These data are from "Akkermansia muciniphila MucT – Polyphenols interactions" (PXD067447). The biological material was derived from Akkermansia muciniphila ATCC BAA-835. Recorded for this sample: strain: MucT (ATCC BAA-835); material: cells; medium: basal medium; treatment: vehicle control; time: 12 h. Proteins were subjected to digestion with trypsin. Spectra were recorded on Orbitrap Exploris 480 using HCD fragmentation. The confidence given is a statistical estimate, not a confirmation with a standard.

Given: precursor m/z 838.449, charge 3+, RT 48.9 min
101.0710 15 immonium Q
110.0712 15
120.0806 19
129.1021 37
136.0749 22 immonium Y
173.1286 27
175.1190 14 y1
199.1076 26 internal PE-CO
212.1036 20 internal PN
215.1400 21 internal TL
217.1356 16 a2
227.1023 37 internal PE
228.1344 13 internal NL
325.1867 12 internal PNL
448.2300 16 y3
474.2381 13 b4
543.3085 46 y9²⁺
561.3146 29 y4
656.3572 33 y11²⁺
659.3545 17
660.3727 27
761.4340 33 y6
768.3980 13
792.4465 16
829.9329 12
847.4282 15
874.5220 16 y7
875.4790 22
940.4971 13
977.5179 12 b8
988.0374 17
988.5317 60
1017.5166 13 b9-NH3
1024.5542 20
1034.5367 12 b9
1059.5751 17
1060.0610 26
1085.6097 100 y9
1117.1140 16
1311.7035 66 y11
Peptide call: MLQTLYNLGPAPEPNLTVLWSR
Confidence: firm
Modified residues: none | Formula: C115H181N29O32S | Monoisotopic mass: 2512.3148 Da | Cleavages seen: 10 of 21 | Protein match: Formate acetyltransferase (Amuc_1543, B2ULH7) | Taxon: Akkermansia muciniphila | Order taken from the database: M1-T4, L5-L8, P10-A11, P12-E13, P14-N15, T17-V18, W20-S21